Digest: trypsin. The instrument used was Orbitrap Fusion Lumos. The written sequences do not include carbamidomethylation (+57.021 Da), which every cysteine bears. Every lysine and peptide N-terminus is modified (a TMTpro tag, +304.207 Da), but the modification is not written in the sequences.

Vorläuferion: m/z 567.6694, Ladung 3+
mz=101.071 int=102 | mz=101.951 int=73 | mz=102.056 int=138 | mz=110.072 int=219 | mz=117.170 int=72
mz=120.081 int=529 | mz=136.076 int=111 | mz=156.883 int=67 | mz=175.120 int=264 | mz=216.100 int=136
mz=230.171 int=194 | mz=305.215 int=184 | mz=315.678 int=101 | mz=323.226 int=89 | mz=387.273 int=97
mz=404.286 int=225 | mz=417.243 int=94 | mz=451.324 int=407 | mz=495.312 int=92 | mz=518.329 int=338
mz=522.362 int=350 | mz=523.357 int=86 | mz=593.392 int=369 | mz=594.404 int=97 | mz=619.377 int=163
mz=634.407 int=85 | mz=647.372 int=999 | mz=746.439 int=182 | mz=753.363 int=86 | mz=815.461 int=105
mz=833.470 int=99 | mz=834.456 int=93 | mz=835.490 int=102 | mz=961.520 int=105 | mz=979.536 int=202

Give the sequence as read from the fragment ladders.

With a charge of 3+, the precursor at m/z 567.6694 amounts to 1699.986 Da as a neutral molecule.

The y ladder begins at 19.018 (water plus a proton) and is read from the C-terminus:
y1 451.324: +432.306 = K(+304.21)
y2 522.362: +71.038 = A
y3 593.392: +71.030 = A
MH+ minus the last y ion: 1107.60 = an unread stretch

The b series is read from the N-terminus and starts from a proton (1.007):
b1 404.286: +403.279 = V with the terminal +304.21
b2 518.329: +114.043 = N
b3 647.372: +129.043 = E
b4 746.439: +99.067 = V
b5 833.470: +87.031 = S
b6 961.520: +128.050 = Q

Across the two ladders, b 961.520 to the complement of y 593.392: 147.09 = F

For the matched peptide, VNEVSQFAAK, the calculated mass is 1699.975 Da.

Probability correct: 0.99
Ions assigned: 101.07: Imm-Q, 102.06: Imm-E, 120.08: Imm-F, 216.10: internal SQ, 305.22: whole tag, 404.29: b1, 451.32: y1, 518.33: b2, 522.36: y2, 593.39: y3, 619.38: a3, 647.37: b3, 746.44: b4, 815.46: b5-H2O, 833.47: b5, 961.52: b6